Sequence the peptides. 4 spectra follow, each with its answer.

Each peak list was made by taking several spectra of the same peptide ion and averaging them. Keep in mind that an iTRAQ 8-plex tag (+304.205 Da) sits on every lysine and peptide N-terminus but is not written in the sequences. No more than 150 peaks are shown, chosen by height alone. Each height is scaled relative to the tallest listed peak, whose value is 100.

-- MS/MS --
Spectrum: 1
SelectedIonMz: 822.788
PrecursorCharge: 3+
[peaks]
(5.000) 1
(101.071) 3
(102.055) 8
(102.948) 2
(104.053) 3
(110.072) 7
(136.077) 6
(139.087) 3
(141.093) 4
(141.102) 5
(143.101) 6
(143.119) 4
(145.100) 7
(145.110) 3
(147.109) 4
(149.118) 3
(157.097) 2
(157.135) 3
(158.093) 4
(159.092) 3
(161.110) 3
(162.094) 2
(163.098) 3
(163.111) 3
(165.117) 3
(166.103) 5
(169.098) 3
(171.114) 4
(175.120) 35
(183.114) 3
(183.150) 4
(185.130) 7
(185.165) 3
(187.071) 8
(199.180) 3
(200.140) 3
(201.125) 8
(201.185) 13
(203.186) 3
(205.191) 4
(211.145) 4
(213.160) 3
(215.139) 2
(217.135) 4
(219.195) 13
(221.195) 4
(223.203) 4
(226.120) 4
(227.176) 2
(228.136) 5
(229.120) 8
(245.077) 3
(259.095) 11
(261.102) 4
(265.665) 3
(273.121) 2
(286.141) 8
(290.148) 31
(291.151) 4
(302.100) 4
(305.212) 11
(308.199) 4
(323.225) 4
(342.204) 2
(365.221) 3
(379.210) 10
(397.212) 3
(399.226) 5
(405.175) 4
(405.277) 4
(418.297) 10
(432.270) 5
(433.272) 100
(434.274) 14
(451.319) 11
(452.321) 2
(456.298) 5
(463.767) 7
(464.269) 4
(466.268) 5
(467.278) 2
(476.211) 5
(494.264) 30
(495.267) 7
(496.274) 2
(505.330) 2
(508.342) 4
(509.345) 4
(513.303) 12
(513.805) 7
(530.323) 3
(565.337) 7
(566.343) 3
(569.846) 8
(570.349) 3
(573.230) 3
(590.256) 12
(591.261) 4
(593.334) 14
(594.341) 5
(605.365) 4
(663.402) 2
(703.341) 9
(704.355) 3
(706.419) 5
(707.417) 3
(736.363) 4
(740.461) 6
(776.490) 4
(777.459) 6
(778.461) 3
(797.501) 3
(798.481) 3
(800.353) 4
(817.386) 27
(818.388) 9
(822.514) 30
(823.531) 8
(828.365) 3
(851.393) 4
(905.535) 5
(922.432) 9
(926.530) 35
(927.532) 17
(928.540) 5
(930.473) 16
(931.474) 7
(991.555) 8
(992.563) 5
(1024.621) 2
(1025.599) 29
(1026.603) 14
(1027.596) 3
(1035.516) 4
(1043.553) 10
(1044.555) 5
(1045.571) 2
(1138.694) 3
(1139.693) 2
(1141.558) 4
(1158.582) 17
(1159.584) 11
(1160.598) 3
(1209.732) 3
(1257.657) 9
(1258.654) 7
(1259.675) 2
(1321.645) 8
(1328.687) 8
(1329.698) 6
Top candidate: QPPLGEVLAVDLLNLNADDR
Probability: 99%
Annotation: b1 = 433.272, b6 = 926.530, y1 = 175.120, y2 = 290.148, PPLGE internal = 494.264, b7 = 1025.599, y7 = 817.386, y10 = 1158.582, b6 iso1 = 927.532, y8 = 930.473, PPLGEV internal = 593.334, b7 iso1 = 1026.603, b1 iso1 = 434.274, y5 = 590.256, b2-NH3 = 513.303, y10 iso1 = 1159.584, whole tag = 305.212, y9 = 1043.553, y7 iso1 = 818.388, y11 = 1257.657, y6 = 703.341, GEV internal = 286.141, y12 = 1328.687, GE internal = 187.071, Imm-E = 102.055, EV-CO internal = 201.125, EV internal = 229.120, y8 iso1 = 931.474, y11 iso1 = 1258.654, PPLGE internal iso1 = 495.267, LA internal = 185.130, b4 = 740.461, y12 iso1 = 1329.698, y9 iso1 = 1044.555, LN internal = 228.136, y4 = 476.211, b6 iso2 = 928.540, LGEV internal = 399.226, PPLGEV internal iso1 = 594.341, y1-NH3 = 158.093, y5 iso1 = 591.261, y3 = 405.175, LG-CO internal = 143.119, y7-NH3 = 800.353, LG internal = 171.114, a1 = 405.277, PPL internal = 308.199, y2 iso1 = 291.151, PL-CO internal = 183.150, ADD internal = 302.100, y10-NH3 = 1141.558, PL internal = 211.145, y5-NH3 = 573.230, b7 iso2 = 1027.596, b8 = 1138.694, LA-CO internal = 157.135, PPLG internal = 365.221, VL-CO internal = 185.165, Imm-Q = 101.071, b9 = 1209.732, y6 iso1 = 704.355, y10 iso2 = 1160.598, b2 = 530.323, LN-CO internal = 200.140, LL-CO internal = 199.180, PLGE internal = 397.212, VL internal = 213.160, LL internal = 227.176, y2-NH3 = 273.121, EVL internal = 342.204, b8 iso1 = 1139.693, y11 iso2 = 1259.675, y9 iso2 = 1045.571, PLGEV internal = 496.274

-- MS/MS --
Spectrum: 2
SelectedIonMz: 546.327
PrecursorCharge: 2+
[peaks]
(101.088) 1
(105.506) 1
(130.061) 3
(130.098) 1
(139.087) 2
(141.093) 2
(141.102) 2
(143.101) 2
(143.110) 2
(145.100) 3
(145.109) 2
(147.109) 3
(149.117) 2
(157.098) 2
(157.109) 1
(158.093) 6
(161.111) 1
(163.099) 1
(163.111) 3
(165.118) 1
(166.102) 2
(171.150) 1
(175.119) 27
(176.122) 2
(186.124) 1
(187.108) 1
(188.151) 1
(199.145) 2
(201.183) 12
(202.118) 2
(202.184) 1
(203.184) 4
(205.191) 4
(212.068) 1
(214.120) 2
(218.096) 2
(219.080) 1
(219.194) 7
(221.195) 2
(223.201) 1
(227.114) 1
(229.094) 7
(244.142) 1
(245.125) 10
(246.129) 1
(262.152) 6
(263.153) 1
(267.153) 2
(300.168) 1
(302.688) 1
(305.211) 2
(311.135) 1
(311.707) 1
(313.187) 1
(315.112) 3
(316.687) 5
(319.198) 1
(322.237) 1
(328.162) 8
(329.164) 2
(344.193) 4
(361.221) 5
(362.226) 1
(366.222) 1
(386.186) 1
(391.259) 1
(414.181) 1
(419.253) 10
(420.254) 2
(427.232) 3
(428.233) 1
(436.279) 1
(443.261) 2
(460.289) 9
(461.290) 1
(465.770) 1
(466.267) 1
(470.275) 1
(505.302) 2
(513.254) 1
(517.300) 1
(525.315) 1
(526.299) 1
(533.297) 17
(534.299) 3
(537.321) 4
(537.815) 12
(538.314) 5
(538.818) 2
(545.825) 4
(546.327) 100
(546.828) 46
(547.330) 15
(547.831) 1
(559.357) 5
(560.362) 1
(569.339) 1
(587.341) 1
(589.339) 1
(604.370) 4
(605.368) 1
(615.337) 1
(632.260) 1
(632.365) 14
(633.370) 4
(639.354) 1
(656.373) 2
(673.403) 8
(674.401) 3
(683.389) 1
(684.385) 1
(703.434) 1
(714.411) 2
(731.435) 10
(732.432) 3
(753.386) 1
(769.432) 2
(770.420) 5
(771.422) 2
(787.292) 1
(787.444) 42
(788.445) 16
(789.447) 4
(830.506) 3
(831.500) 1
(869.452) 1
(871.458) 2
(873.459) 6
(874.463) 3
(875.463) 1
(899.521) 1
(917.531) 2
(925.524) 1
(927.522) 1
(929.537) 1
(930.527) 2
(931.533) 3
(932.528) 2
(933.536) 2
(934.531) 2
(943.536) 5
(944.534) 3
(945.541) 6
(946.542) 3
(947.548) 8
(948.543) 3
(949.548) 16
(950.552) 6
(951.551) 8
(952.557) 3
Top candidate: NNVVVSR
Probability: 99%
Annotation: parent++ = 546.327, parent++ iso1 = 546.828, y1 = 175.119, b2 = 533.297, parent++ iso2 = 547.330, b3 = 632.365, parent-NH3++ = 537.815, y2-NH3 = 245.125, b4 = 731.435, b1 = 419.253, y4 = 460.289, y6 = 673.403, y2 = 262.152, y1-NH3 = 158.093, y3 = 361.221, parent-NH3++ iso1 = 538.314, y5 = 559.357, parent-H2O++ = 537.321, y3-NH3 = 344.193, a3 = 604.370, b3 iso1 = 633.370, b4 iso1 = 732.432, b2 iso1 = 534.299, y6 iso1 = 674.401, b5 = 830.506, whole tag = 305.211, y6-NH3 = 656.373, b4-NH3 = 714.411, parent-NH3++ iso2 = 538.818, y1 iso1 = 176.122, b1 iso1 = 420.254, NV internal = 214.120, y4-NH3 = 443.261, b6 = 917.531, a2 = 505.302, VV internal = 199.145, b5 iso1 = 831.500, y4 iso1 = 461.290, NV-CO internal = 186.124, y5 iso1 = 560.362, NVV internal = 313.187, y3 iso1 = 362.226, y1-H2O = 157.109, y2-H2O = 244.142, VS internal = 187.108, VV-CO internal = 171.150, a4 = 703.434, y2-NH3 iso1 = 246.129, a3 iso1 = 605.368, parent++ iso3 = 547.831, b3-NH3 = 615.337, b6-H2O = 899.521, y2 iso1 = 263.153, a1 = 391.259

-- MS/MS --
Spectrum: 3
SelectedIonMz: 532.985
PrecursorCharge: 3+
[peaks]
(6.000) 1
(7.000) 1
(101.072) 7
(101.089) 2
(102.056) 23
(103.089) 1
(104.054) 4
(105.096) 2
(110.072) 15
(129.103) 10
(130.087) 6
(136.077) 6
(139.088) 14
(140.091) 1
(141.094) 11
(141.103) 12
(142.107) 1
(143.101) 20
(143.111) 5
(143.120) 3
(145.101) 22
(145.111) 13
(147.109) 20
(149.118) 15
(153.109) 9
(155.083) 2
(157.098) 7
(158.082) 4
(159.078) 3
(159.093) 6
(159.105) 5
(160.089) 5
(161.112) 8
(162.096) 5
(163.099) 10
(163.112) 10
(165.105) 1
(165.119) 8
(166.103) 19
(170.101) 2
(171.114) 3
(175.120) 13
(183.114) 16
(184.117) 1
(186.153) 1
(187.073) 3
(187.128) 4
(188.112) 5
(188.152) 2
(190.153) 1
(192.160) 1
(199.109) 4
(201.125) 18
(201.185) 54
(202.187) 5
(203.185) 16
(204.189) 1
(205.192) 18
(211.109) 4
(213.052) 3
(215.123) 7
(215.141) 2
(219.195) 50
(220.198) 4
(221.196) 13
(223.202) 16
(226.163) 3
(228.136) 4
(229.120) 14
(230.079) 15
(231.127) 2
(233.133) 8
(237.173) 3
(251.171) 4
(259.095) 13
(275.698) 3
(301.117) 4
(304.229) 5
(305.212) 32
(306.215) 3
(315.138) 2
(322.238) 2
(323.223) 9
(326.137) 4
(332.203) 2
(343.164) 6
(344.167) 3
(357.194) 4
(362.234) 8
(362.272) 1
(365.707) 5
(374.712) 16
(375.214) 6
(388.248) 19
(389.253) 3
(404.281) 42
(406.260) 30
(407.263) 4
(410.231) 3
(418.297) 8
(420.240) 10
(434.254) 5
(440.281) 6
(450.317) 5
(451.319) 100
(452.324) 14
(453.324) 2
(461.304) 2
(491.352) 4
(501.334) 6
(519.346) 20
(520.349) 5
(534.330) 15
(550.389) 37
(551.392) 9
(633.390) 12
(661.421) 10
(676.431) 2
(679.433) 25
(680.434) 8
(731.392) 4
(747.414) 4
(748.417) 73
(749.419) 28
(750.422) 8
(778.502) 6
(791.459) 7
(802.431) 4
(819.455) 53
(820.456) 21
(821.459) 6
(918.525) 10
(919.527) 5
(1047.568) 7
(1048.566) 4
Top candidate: TLNDAVEVK
Probability: 99%
Annotation: y1 = 451.319, b4 = 748.417, b5 = 819.455, y2 = 550.389, whole tag = 305.212, b1 = 406.260, b4 iso1 = 749.419, y3 = 679.433, Imm-E = 102.056, b5 iso1 = 820.456, b2 = 519.346, y1 iso1 = 452.324, b3 = 633.390, b6 = 918.525, y3-H2O = 661.421, y2 iso1 = 551.392, y3 iso1 = 680.434, b4 iso2 = 750.422, a5 = 791.459, b7 = 1047.568, y4 = 778.502, b5 iso2 = 821.459, LND internal = 343.164, b2-H2O = 501.334, b6 iso1 = 919.527, b2 iso1 = 520.349, b4-NH3 = 731.392, b1 iso1 = 407.263, NDA internal = 301.117, b7 iso1 = 1048.566, b5-NH3 = 802.431, a2 = 491.352, y1++ = 226.163, y2++ = 275.698, whole tag iso1 = 306.215, LND internal iso1 = 344.167, y1 iso2 = 453.324

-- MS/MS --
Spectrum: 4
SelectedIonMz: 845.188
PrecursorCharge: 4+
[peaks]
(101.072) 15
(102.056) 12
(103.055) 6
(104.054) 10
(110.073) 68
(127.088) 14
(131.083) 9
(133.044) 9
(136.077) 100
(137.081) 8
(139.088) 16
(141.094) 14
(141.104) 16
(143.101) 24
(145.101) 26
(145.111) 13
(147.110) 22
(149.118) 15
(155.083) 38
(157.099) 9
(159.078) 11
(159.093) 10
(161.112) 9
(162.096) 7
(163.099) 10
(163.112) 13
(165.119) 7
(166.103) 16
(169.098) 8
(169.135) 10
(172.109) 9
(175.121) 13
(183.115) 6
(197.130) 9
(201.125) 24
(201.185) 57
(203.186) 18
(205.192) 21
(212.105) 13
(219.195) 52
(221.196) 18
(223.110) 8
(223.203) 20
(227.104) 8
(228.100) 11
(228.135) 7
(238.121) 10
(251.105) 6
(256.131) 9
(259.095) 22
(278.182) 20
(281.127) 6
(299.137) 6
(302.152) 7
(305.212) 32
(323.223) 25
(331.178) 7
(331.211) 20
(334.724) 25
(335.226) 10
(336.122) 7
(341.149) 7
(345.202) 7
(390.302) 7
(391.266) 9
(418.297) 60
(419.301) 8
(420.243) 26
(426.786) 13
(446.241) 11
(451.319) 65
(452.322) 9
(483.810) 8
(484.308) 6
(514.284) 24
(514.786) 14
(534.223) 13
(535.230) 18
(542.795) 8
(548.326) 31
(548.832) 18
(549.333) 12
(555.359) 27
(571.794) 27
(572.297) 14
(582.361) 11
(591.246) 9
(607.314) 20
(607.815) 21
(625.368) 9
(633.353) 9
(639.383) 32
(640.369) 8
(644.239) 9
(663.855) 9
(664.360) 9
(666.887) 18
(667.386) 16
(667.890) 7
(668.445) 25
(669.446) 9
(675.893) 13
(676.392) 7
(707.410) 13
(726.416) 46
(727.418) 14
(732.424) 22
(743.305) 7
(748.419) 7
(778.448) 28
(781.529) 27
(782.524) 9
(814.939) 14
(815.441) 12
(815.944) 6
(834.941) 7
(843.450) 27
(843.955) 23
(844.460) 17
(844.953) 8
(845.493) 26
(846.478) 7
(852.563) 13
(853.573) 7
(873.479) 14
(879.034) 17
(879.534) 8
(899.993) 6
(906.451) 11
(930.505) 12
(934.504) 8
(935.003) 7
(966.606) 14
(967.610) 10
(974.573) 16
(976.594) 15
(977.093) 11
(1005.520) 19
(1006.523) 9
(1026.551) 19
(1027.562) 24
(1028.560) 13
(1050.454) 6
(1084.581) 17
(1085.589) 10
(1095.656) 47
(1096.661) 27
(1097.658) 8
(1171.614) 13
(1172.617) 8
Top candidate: LHLIANEPGTYDGISASYSGPGFSGMK
Probability: 99%
Annotation: Imm-Y = 136.077, Imm-H = 110.073, y1 = 451.319, b1 = 418.297, b7 = 1095.656, y4 = 726.416, PG internal = 155.083, whole tag = 305.212, y3 = 639.383, b7++ = 548.326, b7 iso1 = 1096.661, b4 = 781.529, b2 = 555.359, b13++ = 843.450, b3 = 668.445, b3++ = 334.724, y7++ = 514.284, IS internal = 201.125, y7 = 1027.562, b13++ iso1 = 843.955, b2++ = 278.182, b10-H2O++ = 666.887, b7++ iso1 = 548.832, b13++ iso2 = 844.460, y8 = 1084.581, b10-H2O++ iso1 = 667.386, y5 = 873.479, y7++ iso1 = 514.786, b12++ = 814.939, PG-CO internal = 127.088, y4 iso1 = 727.418, b6 = 966.606, GPG internal = 212.105, b5 = 852.563, b5++ = 426.786, y7 iso1 = 1028.560, PGTYD internal = 534.223, b10++ = 675.893, y9 = 1171.614, Imm-E = 102.056, y6 = 930.505, b7++ iso2 = 549.333, b12++ iso1 = 815.441, y2 = 582.361, GT internal = 159.078, Imm-M = 104.054, b3++ iso1 = 335.226, y8 iso1 = 1085.589, PGT-H2O internal = 238.121, b6 iso1 = 967.610, b9++ = 625.368, b4++ = 391.266, y1 iso1 = 452.322, PGTYDG internal = 591.246, b4 iso1 = 782.524, PGT internal = 256.131, GT-CO internal = 131.083, b3 iso1 = 669.446, b7 iso2 = 1097.658, y9 iso1 = 1172.617, b6++ = 483.810, SY-CO internal = 223.110, b1 iso1 = 419.301, y8++ = 542.795, EP internal = 227.104, b13++ iso3 = 844.953, Imm-Y iso1 = 137.081, b15-H2O++ = 934.504, PGF internal = 302.152, b15-H2O++ iso1 = 935.003, b5 iso1 = 853.573, b10++ iso1 = 676.392, b13-NH3++ = 834.941, b10-H2O++ iso2 = 667.890, YDG internal = 336.122, a1 = 390.302, NEP internal = 341.149, b11-H2O++ = 748.419, SY internal = 251.105, IS-H2O internal = 183.115, b14++ = 899.993, b12++ iso2 = 815.944, SGPG internal = 299.137, b6++ iso1 = 484.308

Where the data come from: Sample source (organism): Escherichia coli. For these spectra the fragmentation method was HCD.